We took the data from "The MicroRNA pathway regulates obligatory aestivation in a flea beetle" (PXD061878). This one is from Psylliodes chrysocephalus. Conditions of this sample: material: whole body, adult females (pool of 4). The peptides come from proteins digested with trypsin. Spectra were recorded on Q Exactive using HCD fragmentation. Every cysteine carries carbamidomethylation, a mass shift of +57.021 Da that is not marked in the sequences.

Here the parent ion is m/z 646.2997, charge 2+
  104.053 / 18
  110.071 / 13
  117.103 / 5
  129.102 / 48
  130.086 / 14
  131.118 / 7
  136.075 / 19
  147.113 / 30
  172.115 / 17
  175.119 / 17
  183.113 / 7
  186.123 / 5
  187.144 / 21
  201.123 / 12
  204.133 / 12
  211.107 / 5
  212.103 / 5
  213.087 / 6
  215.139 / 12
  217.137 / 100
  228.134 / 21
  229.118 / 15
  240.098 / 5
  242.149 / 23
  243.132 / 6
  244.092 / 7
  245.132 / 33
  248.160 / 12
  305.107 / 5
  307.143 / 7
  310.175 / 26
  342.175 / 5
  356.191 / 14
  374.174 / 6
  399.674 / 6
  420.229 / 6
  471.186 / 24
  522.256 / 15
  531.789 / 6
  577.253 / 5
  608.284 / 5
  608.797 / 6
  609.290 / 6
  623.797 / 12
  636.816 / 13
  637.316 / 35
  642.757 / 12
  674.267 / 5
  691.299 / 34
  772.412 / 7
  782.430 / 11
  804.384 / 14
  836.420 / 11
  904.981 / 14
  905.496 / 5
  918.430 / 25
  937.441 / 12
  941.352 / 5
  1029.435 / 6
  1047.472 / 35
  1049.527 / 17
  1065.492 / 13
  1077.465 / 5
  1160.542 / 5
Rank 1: MLENINNDSNK [99%]
Modified residues: none
Calculated monoisotopic mass: 1290.5874 Da
Precursor mass error: -2.0 ppm
Backbone bonds with an ion: 7 of 10
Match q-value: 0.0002
Source protein: Pentatricopeptide repeat-containing protein (PSYICH_LOCUS3143, A0A9P0CMI8)
Organism: Psylliodes chrysocephalus
Order not shown by the fragments: N7-N10
Fragment assignments:
104.053: imm. M
129.102: y1-H2O
130.086: y1-NH3
147.113: y1
217.137: a2
245.132: b2
342.175: int. NIN
374.174: b3
471.186: b4-NH3
577.253: y5
674.267: y6-NH3
691.299: y6
804.384: y7
918.430: y8
1047.472: y9
1160.542: y10